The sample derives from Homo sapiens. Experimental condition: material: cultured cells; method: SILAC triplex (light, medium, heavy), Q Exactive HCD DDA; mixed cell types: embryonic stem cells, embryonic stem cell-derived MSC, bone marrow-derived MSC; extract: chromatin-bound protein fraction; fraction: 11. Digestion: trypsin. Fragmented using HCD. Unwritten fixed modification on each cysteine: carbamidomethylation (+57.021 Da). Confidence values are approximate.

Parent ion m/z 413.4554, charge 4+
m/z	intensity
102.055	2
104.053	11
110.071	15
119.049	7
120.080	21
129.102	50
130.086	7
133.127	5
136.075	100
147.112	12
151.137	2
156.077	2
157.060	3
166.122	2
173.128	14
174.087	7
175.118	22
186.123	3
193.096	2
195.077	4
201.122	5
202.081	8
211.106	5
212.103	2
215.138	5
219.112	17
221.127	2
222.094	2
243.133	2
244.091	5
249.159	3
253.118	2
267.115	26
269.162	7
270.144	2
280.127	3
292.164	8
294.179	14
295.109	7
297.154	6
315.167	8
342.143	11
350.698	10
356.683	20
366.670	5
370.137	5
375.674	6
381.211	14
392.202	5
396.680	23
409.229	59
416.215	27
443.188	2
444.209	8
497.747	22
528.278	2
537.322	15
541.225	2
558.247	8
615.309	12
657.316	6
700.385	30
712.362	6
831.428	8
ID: NSLENVYMYKPHR
Confidence: 99%
Mods: none
Molecular formula: C73H111N21O21S
Theoretical neutral mass: 1649.7984 Da
Error: -3.6 ppm
Share of listed intensity explained: 62%
Bonds covered: 10 of 12
Protein: BCLAF1 and THRAP3 family member 3 (BCLAF3, A2AJT9)
Species: Homo sapiens
Precursor neutral mass: 1649.792 Da
Residues the ladder does not order: N1-S2, P11-H12
Peak assignments: 102.06: E immonium | 104.05: M immonium | 110.07: H immonium | 136.08: Y immonium | 173.13: internal-SL-CO | 174.09: a2 | 175.12: y1 | 201.12: internal-SL | 202.08: b2 | 215.14: internal-LE-CO | 243.13: internal-LE | 244.09: internal-EN | 267.12: internal-YM-CO | 269.16: y4++ | 292.16: internal-YK | 295.11: internal-YM | 297.15: b3-H2O | 315.17: b3 | 350.70: y5++ | 392.20: y3-NH3 | 409.23: y3 | 416.22: y6++ | 444.21: b4 | 497.75: y7++ | 537.32: y4 | 541.23: b5-NH3 | 558.25: b5 | 657.32: b6 | 700.39: y5 | 831.43: y6